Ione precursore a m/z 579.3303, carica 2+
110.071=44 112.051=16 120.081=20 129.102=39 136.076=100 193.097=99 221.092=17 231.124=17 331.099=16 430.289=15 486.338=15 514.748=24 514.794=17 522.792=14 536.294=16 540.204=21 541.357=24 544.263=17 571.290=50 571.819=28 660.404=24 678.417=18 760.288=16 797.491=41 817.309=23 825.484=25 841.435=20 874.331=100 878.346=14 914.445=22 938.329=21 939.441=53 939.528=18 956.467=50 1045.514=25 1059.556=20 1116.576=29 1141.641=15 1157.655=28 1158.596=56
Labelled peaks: 541.357 b4; 678.417 b5; 825.484 b6; 939.528 b7; 660.404 b5-H2O; 797.491 a6; 1157.655 precursor; 110.071 Imm-H; 120.081 Imm-F
ID: RQKKHFNSL [probable]
Matched intensity: 20%
Cleavages seen: 4 of 8
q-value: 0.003
Observed mass: 1156.646 Da

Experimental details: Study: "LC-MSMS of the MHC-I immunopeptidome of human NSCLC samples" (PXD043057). Material from Homo sapiens was analysed. The peptides were measured without protease digestion. For these measurements the instrument was orbitrap.